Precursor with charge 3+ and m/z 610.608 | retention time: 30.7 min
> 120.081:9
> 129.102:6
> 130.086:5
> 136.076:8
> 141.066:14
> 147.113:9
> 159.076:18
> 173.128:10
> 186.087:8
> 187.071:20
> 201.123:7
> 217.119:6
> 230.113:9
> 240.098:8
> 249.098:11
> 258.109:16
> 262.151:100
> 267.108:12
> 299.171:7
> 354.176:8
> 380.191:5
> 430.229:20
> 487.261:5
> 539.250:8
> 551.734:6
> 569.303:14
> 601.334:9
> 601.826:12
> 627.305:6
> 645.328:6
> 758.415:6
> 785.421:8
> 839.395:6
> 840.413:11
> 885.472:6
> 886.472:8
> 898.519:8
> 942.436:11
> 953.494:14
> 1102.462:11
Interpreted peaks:
immonium F: 120.081
immonium Y: 136.076
a2: 159.076
b2: 187.071
y2: 217.119
a3: 230.113
b3-H2O: 240.098
b3: 258.109
y3: 354.176
y9++: 551.734
y9: 1102.462
Shortlist:
1. GEANGVTVYDDFAHHPT (0.85)
PTMs: none
Monoisotopic mass: 1828.8016 Da
Explained intensity: 25%
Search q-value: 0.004
Protein's organism: Escherichia coli
Precursor neutral mass: 1828.802 Da
Order not shown by the fragments: G1-E2, N4-V8, Y9-H14, P16-T17

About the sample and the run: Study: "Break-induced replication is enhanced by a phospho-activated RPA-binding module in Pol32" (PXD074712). Organisms in this study: Escherichia coli and Saccharomyces cerevisiae. Sample conditions: material: recombinant Trx-Pol32 RBM (aa 248-264) fusion protein expressed in E. coli; treatment: in vitro kinase reaction with TAP-tagged Cdc7. Protease: trypsin. Instrument = Orbitrap Exploris 480; fragmentation = HCD.